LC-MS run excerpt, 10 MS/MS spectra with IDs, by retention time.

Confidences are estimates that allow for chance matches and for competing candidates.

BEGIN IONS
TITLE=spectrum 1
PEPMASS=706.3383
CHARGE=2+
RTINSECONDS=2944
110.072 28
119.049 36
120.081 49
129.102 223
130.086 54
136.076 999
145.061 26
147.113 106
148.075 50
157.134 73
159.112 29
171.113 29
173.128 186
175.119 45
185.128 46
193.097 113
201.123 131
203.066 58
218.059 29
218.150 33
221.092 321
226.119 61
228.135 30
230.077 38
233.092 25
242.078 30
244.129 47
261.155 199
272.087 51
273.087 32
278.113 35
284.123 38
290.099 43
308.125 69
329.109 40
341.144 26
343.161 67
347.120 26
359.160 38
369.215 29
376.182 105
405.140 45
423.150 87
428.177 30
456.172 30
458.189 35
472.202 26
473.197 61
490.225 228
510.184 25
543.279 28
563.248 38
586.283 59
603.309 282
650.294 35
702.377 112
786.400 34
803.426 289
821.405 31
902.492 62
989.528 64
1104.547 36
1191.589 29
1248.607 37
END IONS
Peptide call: YGSDSVTVLNDNK (prob. 0.99)
Ion assignments: y1 147.113, y2 261.155, y3 376.182, y4 490.225, y5 603.309, y6 702.377, y7 803.426, y8 902.492, y9 989.528, y10 1104.547, y11 1191.589, y12 1248.607, b2 221.092, b3 308.125, b4 423.150, b5 510.184, y1-H2O 129.102, y1-NH3 130.086, y2-NH3 244.129, y3-NH3 359.160, y4-NH3 473.197, y5-NH3 586.283, y7-NH3 786.400, b4-H2O 405.140, a2 193.097, int GS 145.061, int VT-CO 173.128, int VT 201.123, int SD 203.066, int LN 228.135, int ND 230.077, int SDS-H2O 272.087, int SDS 290.099, int LND 343.161, int GSDS 347.120, immonium Y 136.076

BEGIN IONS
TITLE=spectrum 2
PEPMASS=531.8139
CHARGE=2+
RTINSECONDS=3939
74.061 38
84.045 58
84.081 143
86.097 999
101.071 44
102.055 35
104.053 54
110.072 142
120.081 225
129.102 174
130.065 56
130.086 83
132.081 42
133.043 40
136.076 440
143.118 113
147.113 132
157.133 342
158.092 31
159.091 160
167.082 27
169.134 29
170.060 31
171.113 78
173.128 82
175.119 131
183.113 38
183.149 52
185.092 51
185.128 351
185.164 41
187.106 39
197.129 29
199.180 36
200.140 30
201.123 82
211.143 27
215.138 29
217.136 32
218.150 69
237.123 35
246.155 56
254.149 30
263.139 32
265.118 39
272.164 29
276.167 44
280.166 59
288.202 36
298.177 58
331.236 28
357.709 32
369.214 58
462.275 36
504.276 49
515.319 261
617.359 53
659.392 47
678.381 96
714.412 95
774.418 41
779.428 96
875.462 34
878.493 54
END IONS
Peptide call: LAVTYPSIAK (prob. 0.99)
Ion assignments: y1 147.113, y2 218.150, y3 331.236, y5 515.319, y6 678.381, y7 779.428, y8 878.493, b2 185.128, y1-H2O 129.102, y1-NH3 130.086, y2-H2O 200.140, y2-NH3 201.123, a2 157.133, int AV-CO 143.118, int PS-H2O 167.082, int AV 171.113, int PS 185.092, int TY-CO 237.123, int TY 265.118, int PSI-H2O 280.166, int PSI 298.177, int PSIA 369.214, immonium T 74.061, immonium K-NH3 84.081, immonium L/I 86.097, immonium Y 136.076

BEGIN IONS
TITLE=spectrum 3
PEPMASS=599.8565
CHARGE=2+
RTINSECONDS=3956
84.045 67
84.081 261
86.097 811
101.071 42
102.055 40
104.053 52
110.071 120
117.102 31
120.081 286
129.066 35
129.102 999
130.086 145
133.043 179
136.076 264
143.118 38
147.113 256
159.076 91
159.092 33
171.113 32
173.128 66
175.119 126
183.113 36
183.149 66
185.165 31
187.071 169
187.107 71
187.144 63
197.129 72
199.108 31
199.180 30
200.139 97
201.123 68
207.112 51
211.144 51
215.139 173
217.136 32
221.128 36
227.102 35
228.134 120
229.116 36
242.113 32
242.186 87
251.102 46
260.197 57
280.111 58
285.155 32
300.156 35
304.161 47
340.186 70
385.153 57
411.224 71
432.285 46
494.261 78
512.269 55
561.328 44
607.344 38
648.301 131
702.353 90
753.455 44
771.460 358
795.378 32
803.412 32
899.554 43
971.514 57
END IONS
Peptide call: DALKPIEATLK (prob. 0.99)
Ion assignments: y1 147.113, y2 260.197, y4 432.285, y5 561.328, y7 771.460, y8 899.554, b2 187.071, b3 300.156, y1-H2O 129.102, y1-NH3 130.086, y2-H2O 242.186, y7-H2O 753.455, b4-NH3 411.224, a2 159.076, int PIE 340.186, int PIEAT 512.269, immonium E-H2O 84.045, immonium K-NH3 84.081, immonium L/I 86.097, immonium E 102.055

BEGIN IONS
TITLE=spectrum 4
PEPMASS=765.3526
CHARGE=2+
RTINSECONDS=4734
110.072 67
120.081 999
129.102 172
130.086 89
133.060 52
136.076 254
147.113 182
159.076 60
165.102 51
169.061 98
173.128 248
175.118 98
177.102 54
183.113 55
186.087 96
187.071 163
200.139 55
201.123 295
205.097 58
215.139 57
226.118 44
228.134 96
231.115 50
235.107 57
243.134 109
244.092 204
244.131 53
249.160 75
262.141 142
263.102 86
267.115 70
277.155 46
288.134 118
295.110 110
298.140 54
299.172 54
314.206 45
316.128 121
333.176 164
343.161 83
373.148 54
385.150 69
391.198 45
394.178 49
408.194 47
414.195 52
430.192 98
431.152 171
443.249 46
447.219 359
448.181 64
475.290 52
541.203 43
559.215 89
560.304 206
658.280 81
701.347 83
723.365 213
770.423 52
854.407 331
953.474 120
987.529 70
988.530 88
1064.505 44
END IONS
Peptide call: EGFDQVMYINADK (prob. 0.99)
Ion assignments: y1 147.113, y2 262.141, y3 333.176, y4 447.219, y5 560.304, y6 723.365, y7 854.407, y8 953.474, b2 187.071, y1-H2O 129.102, y1-NH3 130.086, y2-H2O 244.131, y4-NH3 430.192, y9-NH3 1064.505, b2-H2O 169.061, b3-H2O 316.128, b4-H2O 431.152, b5-H2O 559.215, b6-H2O 658.280, a2 159.076, int GF-CO 177.102, int NA 186.087, int QV-CO 200.139, int GF 205.097, int QV 228.134, int VM 231.115, int FD-CO 235.107, int DQ 244.092, int YI-CO 249.160, int FD 263.102, int MY-CO 267.115, int YI 277.155, int MY 295.110, int INA 299.172, int DQV 343.161, int YIN 391.198, int VMY 394.178, int MYI 408.194, int INAD 414.195, int GFDQ 448.181, immonium F 120.081, immonium Y 136.076

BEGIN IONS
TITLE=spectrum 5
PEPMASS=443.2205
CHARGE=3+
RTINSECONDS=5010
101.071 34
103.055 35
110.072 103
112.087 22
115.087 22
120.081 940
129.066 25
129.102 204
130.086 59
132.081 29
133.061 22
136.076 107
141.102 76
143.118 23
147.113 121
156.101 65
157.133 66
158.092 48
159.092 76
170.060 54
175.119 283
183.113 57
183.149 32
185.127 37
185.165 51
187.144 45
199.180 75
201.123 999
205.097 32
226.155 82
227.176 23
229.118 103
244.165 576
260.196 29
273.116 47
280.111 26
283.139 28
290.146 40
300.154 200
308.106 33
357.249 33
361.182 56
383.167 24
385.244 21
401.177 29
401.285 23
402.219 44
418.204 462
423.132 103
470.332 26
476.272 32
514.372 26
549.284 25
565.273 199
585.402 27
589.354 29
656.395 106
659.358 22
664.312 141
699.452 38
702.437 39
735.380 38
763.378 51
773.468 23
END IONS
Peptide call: KLC(cam)FDVFGADR (prob. 0.99)
Ion assignments: y1 175.119, y2 290.146, y3 361.182, y4 418.204, y5 565.273, y5++ 283.139, b3 402.219, b4 549.284, b5 664.312, b6 763.378, y1-NH3 158.092, y2-NH3 273.116, y4-NH3 401.177, a6 735.380, int C(cam)FD 423.132, immonium R-NH3 112.087, immonium F 120.081

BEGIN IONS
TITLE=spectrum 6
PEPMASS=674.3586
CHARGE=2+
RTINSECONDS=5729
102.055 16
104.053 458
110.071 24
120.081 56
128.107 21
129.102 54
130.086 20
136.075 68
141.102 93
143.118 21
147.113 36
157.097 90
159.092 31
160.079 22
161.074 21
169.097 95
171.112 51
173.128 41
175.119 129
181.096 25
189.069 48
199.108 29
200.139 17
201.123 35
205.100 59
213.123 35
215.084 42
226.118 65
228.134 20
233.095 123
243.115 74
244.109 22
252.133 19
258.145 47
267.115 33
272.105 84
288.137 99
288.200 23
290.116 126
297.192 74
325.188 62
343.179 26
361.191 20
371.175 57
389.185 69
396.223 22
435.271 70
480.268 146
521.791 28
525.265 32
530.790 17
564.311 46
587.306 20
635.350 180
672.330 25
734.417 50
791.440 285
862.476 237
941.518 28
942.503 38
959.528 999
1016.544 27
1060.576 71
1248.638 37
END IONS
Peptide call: VGMTPAGVAEFIR (prob. 0.99)
Ion assignments: y1 175.119, y2 288.200, y3 435.271, y4 564.311, y5 635.350, y6 734.417, y7 791.440, y7++ 396.223, y8 862.476, y9 959.528, y9++ 480.268, y10 1060.576, y10++ 530.790, y12 1248.638, b2 157.097, b3 288.137, b4 389.185, y9-H2O 941.518, y9-NH3 942.503, y10-H2O++ 521.791, y11-H2O++ 587.306, b4-H2O 371.175, a2 129.102, a4 361.191, int PA-CO 141.102, int VA-CO 143.118, int GM-CO 161.074, int PA 169.097, int VA 171.112, int TP-H2O 181.096, int GM 189.069, int TP 199.108, int MT-CO 205.100, int MT-H2O 215.084, int PAG 226.118, int AGV 228.134, int MT 233.095, int GMT-H2O 272.105, int GMT 290.116, int PAGV 325.188, int PAGVAE 525.265, immonium E 102.055, immonium M 104.053, immonium F 120.081

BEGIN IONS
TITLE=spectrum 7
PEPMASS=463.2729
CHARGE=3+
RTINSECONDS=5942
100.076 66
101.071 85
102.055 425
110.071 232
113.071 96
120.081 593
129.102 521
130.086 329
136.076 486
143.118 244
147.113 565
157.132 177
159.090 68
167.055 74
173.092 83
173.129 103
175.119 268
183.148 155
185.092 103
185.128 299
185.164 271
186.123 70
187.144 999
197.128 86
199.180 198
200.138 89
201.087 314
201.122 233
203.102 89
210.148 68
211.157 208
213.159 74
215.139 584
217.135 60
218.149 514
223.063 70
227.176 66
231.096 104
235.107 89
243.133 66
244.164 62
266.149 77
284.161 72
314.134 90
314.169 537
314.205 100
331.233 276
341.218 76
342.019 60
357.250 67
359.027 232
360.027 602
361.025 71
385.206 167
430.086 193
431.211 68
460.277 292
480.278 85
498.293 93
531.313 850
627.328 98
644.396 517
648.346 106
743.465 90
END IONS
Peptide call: TIVTTEVIAEIAK (prob. 0.99)
Ion assignments: y1 147.113, y2 218.149, y3 331.233, y4 460.277, y5 531.313, y6 644.396, y7 743.465, b2 215.139, b3 314.205, y1-H2O 129.102, y1-NH3 130.086, y2-H2O 200.138, y2-NH3 201.122, b2-H2O 197.128, b5-H2O 498.293, b6-H2O 627.328, a2 187.144, int IAE 314.169, int AEIA 385.206, int VTTE 431.211, immonium E 102.055

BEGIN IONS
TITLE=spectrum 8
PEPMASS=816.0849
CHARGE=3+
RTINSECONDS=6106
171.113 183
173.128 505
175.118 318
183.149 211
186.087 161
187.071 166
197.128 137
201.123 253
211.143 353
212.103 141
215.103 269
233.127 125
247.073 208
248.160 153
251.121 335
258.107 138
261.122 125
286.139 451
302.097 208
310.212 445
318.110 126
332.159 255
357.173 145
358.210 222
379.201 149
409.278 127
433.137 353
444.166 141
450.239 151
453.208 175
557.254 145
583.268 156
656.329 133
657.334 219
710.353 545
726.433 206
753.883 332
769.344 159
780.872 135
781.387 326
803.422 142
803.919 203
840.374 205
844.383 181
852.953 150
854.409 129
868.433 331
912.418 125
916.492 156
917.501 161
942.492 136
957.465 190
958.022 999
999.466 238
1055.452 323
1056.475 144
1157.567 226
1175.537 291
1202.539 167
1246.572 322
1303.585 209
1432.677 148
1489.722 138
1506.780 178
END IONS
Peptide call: MDADVPLVVPEVNPEDALNRPR (prob. 0.90)
Ion assignments: y1 175.118, y6 726.433, y13++ 753.883, y14++ 803.422, y15++ 852.953, y17++ 958.022, b2 247.073, b3 318.110, b4 433.137, y13-NH3 1489.722, int ADV 286.139, int DAD 302.097, int VPL 310.212, int VPLV 409.278, y14++ 13C 803.919
Another precursor seems to contribute: AGEADIVVAGGMENMSMAPYAMTK, 3+, precursor 815.37. Ions: y2 248.160, b3 258.107, y3 379.201, y4 450.239, b6 557.254, y6 710.353, y7 781.387, y9 999.466

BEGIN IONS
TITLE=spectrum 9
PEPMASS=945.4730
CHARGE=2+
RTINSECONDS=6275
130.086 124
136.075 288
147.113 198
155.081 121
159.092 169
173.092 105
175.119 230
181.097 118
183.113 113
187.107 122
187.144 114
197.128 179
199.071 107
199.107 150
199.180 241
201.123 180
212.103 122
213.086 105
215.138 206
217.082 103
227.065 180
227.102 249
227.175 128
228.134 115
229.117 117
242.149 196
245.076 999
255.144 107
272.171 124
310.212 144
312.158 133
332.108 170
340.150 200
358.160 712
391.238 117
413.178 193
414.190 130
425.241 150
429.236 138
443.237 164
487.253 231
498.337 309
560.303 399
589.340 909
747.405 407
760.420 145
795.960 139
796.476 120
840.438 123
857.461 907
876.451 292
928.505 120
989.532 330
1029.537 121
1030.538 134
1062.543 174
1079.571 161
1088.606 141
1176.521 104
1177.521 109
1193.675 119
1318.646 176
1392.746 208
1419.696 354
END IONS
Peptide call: EDLITDDVLEGTPTMLK (prob. 0.99)
Ion assignments: y1 147.113, y3 391.238, y5 589.340, y7 747.405, y8 876.451, y9 989.532, y10 1088.606, y12 1318.646, y13 1419.696, b2 245.076, b3 358.160, y1-NH3 130.086, b2-H2O 227.065, b3-H2O 340.150, a2 217.082, int TDD 332.108

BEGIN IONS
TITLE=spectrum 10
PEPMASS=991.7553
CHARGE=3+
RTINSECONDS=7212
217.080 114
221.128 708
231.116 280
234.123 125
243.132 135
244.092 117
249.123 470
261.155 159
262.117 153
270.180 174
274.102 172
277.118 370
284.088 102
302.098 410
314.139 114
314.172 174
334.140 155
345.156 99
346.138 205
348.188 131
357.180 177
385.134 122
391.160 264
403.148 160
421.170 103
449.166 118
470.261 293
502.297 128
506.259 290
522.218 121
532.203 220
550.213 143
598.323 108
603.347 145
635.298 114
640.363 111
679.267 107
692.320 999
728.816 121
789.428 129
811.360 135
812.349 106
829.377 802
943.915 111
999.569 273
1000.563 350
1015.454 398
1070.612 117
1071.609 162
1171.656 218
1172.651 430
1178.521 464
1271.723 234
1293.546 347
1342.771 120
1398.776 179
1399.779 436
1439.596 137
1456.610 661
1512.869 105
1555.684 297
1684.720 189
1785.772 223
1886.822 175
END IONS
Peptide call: FTDGEFENFTTEVYDYWHGEGTSNK (prob. 0.99)
Ion assignments: y2 261.155, y3 348.188, y5 506.259, y6 635.298, y7 692.320, y8 829.377, y9 1015.454, y10 1178.521, y11 1293.546, y12 1456.610, y13 1555.684, y14 1684.720, y15 1785.772, y16 1886.822, y16++ 943.915, b2 249.123, b4 421.170, b5 550.213, y8-NH3 812.349, y12-NH3 1439.596, b3-H2O 346.138, b5-H2O 532.203, b6-H2O 679.267, a2 221.128, a5 522.218, int TD 217.080, int NF-CO 234.123, int EN 244.092, int NF 262.117, int TDG 274.102, int EF 277.118, int DGE-H2O 284.088, int DGE 302.098, int GEF 334.140, int FEN 391.160, int TDGE 403.148, int DGEF 449.166

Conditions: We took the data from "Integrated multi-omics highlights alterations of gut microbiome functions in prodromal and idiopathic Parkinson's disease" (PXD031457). Recorded for this sample: organism: human gut metagenome; material: feces. Peptides were generated by digestion with trypsin. Instrument = Q Exactive HF.